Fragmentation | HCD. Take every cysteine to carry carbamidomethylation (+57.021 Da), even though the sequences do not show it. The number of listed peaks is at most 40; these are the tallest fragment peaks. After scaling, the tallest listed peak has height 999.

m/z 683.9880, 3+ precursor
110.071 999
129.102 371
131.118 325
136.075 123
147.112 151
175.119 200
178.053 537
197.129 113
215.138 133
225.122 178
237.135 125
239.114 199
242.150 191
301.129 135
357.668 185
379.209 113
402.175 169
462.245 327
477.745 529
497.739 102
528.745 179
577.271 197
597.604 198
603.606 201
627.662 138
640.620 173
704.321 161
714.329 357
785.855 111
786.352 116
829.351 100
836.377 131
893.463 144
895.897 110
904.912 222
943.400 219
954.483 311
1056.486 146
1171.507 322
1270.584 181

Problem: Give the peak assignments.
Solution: immonium H 110.071, immonium Y 136.075, y(1) 175.119, b(2)-NH3 225.122, HV internal 237.135, HT internal 239.114, b(2) 242.150, YH internal 301.129, y(5)²⁺ 357.668, b(3) 379.209, HTY internal 402.175, y(3) 462.245, b(8)²⁺ 497.739, y(8)²⁺ 528.745, y(4) 577.271, y(14)³⁺ 603.606, y(11)²⁺ 704.321, y(5) 714.329, y(12)²⁺ 785.855, b(13)-NH3²⁺ 786.352, y(6) 829.351, y(13)²⁺ 836.377, y(14)-H2O²⁺ 895.897, y(14)²⁺ 904.912, y(7) 943.400, y(8) 1056.486, y(9) 1171.507, y(10) 1270.584

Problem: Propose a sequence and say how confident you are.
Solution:
- IQHTYHVDINDHDWTR (firm)